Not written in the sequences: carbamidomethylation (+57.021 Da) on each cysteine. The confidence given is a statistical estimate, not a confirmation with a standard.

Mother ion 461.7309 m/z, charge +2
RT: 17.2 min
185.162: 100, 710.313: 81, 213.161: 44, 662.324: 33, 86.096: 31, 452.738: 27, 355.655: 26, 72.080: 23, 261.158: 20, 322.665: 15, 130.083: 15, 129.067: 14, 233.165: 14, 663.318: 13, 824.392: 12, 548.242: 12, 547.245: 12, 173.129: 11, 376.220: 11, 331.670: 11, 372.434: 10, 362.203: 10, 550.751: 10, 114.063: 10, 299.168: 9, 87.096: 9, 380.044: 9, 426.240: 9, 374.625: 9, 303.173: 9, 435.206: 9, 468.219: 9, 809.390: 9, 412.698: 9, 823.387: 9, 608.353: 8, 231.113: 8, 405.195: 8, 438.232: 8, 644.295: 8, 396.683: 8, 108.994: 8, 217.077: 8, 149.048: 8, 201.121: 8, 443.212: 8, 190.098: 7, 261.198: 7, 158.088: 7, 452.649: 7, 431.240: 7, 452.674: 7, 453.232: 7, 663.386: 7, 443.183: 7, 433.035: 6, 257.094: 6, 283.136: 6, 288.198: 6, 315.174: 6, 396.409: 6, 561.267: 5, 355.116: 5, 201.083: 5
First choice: VLYDEQR - 75%
Neutral mass: 921.447 Da
Peak annotations:
72.080 V immonium
86.096 L/I immonium
158.088 y1-NH3
185.162 a2
213.161 b2
303.173 y2
355.655 y5++
376.220 b3
547.245 y4
710.313 y5
823.387 y6

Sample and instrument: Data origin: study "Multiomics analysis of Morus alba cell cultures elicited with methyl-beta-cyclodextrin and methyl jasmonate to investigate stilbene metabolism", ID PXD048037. The sample was prepared from Morus alba. Recorded for this sample: material: suspension culture cells; extract: total protein, phenol extraction, tryptic digest. Digestion was done with trypsin. Instrument = 6550 iFunnel Q-TOF LC/MS; fragmentation = CID.